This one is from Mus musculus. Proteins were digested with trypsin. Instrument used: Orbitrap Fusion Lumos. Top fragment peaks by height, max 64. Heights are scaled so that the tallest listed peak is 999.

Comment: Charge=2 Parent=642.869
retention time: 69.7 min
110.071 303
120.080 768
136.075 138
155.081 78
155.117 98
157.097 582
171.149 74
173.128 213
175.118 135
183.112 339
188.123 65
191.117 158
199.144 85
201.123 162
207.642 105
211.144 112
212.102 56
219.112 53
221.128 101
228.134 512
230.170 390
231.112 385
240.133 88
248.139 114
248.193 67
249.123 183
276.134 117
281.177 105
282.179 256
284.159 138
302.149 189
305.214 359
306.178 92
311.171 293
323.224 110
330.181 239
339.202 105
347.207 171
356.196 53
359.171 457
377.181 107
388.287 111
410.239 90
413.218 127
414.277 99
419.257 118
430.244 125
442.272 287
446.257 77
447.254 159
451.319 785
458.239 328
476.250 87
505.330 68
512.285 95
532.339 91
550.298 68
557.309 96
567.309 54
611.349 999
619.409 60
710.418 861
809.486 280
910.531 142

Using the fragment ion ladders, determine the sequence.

The precursor has m/z 642.869 and charge 2+, which gives a neutral mass of 1283.723 Da.

The y series is read from the C-terminus and starts from water plus a proton (19.018):
y1 451.319: +432.301 = K(+304.21)
y2 611.349: +160.030 = C(+57.02)
y3 710.418: +99.069 = V
y4 809.486: +99.068 = V
y5 910.531: +101.045 = T
Gap from the last y ion to MH+: 374.20 = a gap that this step does not resolve

Stepping through the b ions from the N-terminus, beginning from a proton (1.007):
b(n) 157.097: +156.090 = a mass that would fit R, or G + V
b(n) 228.134: +71.037 = A
b(n) 476.250: +248.116 = a mass that would fit F + T

b 228.134 plus y 910.531 differs from the neutral mass plus two protons by 147.07 = F

Partial sequence: [gap 156.090]AFTVVC[+57.0215]K[+304.2071].

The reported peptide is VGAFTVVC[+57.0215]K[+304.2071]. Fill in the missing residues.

VG accounts for the 156.090 gap (calc. 156.090).
The whole peptide comes to 1283.723 Da, against 1283.723 measured.

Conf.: near certain, 99%
Fragment annotation:
120.08 immonium F
157.10 b2
171.15 int VV-28
173.13 int TV-28
183.11 int TV-18
191.12 int AF-28
199.14 int VV
201.12 int TV
219.11 int AF
221.13 int FT-28
228.13 b3
231.11 int FT-18
249.12 int FT
276.13 int GAF
305.21 whole tag
377.18 int GAFT
447.25 y5-17^2+
451.32 y1
458.24 b5-18
476.25 b5
557.31 b6-18
611.35 y2
710.42 y3
809.49 y4
910.53 y5